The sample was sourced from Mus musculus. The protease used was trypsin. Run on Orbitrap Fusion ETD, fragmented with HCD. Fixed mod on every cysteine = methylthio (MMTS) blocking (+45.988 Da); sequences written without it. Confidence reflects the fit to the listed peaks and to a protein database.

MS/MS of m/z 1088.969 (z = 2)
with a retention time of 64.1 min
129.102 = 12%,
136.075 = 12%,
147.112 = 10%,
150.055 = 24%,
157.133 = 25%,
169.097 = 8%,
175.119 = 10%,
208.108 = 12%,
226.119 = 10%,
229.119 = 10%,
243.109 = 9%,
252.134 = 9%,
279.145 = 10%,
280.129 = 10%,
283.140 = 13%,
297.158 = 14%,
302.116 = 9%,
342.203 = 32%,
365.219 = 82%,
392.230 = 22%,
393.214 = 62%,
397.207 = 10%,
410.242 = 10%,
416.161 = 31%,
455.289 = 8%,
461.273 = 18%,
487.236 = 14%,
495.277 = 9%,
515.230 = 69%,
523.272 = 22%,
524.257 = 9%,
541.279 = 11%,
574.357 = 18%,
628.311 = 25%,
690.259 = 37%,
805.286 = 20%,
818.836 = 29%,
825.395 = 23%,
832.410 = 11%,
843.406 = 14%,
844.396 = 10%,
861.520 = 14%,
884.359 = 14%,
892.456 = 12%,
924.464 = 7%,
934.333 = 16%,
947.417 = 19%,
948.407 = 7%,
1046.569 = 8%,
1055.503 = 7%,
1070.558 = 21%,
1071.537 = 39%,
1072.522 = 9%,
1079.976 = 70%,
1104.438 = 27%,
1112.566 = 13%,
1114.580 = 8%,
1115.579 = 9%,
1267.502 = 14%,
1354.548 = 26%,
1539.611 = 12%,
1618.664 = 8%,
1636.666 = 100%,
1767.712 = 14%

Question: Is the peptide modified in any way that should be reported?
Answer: No modifications to list.

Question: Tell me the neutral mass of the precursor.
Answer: Subtract 1.00728 from the m/z and multiply the result by 2: 2175.923 Da.

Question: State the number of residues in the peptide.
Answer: 20 residues.

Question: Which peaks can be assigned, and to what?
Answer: y1 +K 147.112, y3 +SY 397.207, y6 +GSC 690.259, y7 +D 805.286, y8 +E 934.333, y10 +GL 1104.438, y11 +Y 1267.502, y12 +S 1354.548, y14 +GQ 1539.611, y15 +P 1636.666, y15²⁺ 818.836, y16 +M 1767.712, y16²⁺ 884.359, b2 +QP 226.119, b3 +A 297.158, b4 +I 410.242, b5 +M 541.279, y1-H2O 129.102, y15-H2O 1618.664, b2-H2O 208.108, b3-H2O 279.145, b3-NH3 280.129, b4-H2O 392.230, b4-NH3 393.214, b5-H2O 523.272, b5-NH3 524.257, b10-H2O 1055.503, precursor-H2O²⁺ 1079.976, internal PA 169.097, internal PGQ 283.140, imm Y 136.075

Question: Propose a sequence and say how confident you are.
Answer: QPAIMPGQSYGLEDGSCSYK
Confidence in the match: 0.99

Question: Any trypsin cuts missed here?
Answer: Zero.

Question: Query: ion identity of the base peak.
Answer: Ion y15 is the peak at m/z 1636.666: the last 15 residues (PGQSYGLEDGSCSYK), charge 1+.